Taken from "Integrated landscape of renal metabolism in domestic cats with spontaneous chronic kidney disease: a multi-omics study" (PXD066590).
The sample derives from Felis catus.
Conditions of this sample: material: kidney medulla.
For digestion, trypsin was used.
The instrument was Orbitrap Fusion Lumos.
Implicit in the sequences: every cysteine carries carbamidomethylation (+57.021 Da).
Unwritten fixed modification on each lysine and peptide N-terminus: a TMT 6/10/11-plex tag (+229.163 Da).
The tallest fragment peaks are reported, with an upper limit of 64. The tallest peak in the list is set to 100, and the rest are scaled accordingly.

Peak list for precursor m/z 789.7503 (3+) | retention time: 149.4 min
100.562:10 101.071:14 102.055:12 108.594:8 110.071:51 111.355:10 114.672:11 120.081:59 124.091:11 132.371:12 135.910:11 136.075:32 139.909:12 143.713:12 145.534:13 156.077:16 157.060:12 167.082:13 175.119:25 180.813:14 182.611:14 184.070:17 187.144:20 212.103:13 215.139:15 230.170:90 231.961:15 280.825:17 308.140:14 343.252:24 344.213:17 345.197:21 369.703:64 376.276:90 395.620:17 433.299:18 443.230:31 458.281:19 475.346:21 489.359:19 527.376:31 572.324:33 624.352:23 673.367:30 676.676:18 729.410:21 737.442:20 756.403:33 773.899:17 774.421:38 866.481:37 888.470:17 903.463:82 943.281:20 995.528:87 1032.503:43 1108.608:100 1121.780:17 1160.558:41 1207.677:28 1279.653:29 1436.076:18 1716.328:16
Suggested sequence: DINTTEEQVLEEIVNHVR
Match probability: 99%
PTMs: only the fixed ones
Chemical formula: C98[13C]4H168N27[15N]O36
Mass error: +0.4 ppm
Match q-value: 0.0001
Protein match: Acyl-CoA synthetase short-chain family member 3, mitochondrial (ACSS3, A0ABI7XHX6)
Organism: Felis catus
Precursor neutral mass: 2366.229 Da
Order not fixed by the main ion series: V14-V17
Annotation:
m/z 175.119: y1
m/z 624.352: y5
m/z 737.442: y6
m/z 866.481: y7
m/z 995.528: y8
m/z 1108.608: y9
m/z 1207.677: y10
m/z 345.197: b1
m/z 458.281: b2
m/z 572.324: b3
m/z 673.367: b4
m/z 774.421: b5
m/z 903.463: b6
m/z 1032.503: b7
m/z 1160.558: b8
m/z 756.403: b5-H2O
m/z 101.071: immonium Q
m/z 102.055: immonium E
m/z 110.071: immonium H
m/z 230.170: cleaved tag